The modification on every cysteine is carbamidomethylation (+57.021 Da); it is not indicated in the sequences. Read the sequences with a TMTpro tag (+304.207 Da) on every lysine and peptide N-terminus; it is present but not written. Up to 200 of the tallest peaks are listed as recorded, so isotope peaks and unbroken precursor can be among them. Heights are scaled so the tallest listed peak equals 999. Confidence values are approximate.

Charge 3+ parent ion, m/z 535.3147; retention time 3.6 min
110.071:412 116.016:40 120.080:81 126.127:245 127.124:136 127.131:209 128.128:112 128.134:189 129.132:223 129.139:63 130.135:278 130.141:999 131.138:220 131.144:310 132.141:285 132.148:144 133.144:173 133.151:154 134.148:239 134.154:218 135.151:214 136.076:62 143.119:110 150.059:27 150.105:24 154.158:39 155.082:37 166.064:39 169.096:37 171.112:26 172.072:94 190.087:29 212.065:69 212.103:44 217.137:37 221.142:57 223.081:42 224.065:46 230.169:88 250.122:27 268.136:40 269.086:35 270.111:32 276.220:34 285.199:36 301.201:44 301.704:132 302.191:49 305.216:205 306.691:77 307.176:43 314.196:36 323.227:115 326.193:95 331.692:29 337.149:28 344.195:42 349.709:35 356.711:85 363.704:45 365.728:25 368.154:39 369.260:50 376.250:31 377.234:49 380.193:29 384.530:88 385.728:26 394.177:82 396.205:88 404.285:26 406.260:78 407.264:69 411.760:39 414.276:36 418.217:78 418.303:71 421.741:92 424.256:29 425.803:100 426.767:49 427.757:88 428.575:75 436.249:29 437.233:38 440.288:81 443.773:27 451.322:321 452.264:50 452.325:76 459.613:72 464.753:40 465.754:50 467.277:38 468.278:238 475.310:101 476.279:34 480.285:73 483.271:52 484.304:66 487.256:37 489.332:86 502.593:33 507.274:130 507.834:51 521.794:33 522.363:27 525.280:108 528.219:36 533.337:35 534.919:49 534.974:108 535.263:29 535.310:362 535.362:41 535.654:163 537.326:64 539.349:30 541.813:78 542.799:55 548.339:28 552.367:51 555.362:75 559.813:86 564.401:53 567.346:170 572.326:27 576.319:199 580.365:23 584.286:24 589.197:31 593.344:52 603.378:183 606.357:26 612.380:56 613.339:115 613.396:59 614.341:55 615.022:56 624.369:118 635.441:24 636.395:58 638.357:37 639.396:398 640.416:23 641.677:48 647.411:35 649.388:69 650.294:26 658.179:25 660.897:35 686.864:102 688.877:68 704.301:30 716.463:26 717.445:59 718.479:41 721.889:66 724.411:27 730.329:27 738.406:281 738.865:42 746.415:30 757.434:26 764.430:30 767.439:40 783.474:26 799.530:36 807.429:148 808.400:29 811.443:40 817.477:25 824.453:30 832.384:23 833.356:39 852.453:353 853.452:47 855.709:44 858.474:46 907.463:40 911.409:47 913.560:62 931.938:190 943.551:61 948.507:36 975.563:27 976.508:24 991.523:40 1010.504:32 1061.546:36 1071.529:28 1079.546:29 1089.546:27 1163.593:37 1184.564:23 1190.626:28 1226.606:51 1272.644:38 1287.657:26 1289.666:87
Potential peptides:
  YVGNNISTK	99%
Modifications: only the fixed ones
Elemental formula: C59[13C]14H120N14[15N]4O21
Calculated mass: 1602.9227 Da
Explained intensity: 42%
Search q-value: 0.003
Source protein: Protein 4.2 (EPB42, P16452)
Location: 413-421
Species: Homo sapiens
Precursor neutral mass: 1602.922 Da
Labelled peaks: 451.322 (y1), 552.367 (y2), 639.396 (y3), 468.278 (b1), 567.346 (b2), 624.369 (b3), 738.406 (b4), 852.453 (b5), 606.357 (b3-H2O), 948.507 (b6-NH3), 539.349 (a2), 824.453 (a5), 136.076 (immonium Y), 305.216 (tag ion), 126.127 (tag reporter), 127.124 (tag reporter), 127.131 (tag reporter), 128.128 (tag reporter), 128.134 (tag reporter), 129.132 (tag reporter), 129.139 (tag reporter), 130.135 (tag reporter), 130.141 (tag reporter), 131.138 (tag reporter), 131.144 (tag reporter), 132.141 (tag reporter), 132.148 (tag reporter), 133.144 (tag reporter), 133.151 (tag reporter), 134.148 (tag reporter), 134.154 (tag reporter), 135.151 (tag reporter), 452.325 (y1 13C), 853.452 (b5 13C)

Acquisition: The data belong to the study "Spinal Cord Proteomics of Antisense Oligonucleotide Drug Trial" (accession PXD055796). Sample source (organism): Homo sapiens. Protease used: trypsin. Note that the data were acquired on Orbitrap Astral with HCD fragmentation.